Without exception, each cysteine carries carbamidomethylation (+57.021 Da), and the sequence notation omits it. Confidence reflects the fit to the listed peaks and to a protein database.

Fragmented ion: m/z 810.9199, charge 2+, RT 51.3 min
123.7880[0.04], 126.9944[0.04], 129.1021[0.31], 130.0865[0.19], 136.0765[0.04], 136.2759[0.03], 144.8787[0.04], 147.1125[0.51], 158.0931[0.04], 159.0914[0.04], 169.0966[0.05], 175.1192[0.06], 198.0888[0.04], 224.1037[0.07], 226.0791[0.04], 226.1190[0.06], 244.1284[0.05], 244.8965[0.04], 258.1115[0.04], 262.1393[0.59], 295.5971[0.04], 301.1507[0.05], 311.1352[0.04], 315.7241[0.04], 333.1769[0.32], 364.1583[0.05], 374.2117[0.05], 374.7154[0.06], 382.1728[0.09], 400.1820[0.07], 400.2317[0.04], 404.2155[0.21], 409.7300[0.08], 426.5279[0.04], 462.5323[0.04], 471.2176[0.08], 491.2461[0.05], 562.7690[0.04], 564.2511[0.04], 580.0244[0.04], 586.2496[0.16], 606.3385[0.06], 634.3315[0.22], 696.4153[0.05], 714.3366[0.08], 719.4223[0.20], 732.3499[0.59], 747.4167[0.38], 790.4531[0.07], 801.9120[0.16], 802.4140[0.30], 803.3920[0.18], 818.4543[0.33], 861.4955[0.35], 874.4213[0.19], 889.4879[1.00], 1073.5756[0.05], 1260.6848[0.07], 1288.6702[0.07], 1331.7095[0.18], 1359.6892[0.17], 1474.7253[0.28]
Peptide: RSGVAYIAAPSGSAADK [99%]
Modifications: none; Chemical formula: C69H113N21O24; Monoisotopic mass: 1619.8267 Da; Precursor error: -0.9 ppm; Bond coverage: 11 of 16; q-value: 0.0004; From protein: Bifunctional purine biosynthesis protein ATIC (ATIC, P31939)
Peaks accounted for:
y(1)-H2O	129.10
y(1)-NH3	130.09
imm. Y	136.08
y(1)	147.11
internal AP	169.10
y(2)-H2O	244.13
y(2)	262.14
y(3)	333.18
internal PSGSA	400.18
b(4)	400.23
y(4)	404.22
b(8) 2+	409.73
internal PSGSAA	471.22
y(5)	491.25
a(6)	606.34
b(6)	634.33
y(8)-H2O	714.34
a(7)	719.42
y(8)	732.35
b(7)	747.42
a(8)	790.45
p-H2O 2+	801.91
p-NH3 2+	802.41
y(9)	803.39
b(8)	818.45
a(9)	861.50
y(10)	874.42
b(9)	889.49
b(11)	1073.58
b(14)	1288.67
a(15)	1331.71
b(15)	1359.69
b(16)	1474.73

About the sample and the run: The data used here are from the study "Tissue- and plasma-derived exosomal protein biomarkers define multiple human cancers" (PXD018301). The study covers Homo sapiens and Mus musculus. Experimental condition: material: exosomes from cell culture supernatant; extract: sequential ultracentrifugation, tryptic digest. The peptides result from digestion with trypsin. Spectra were acquired by HCD fragmentation.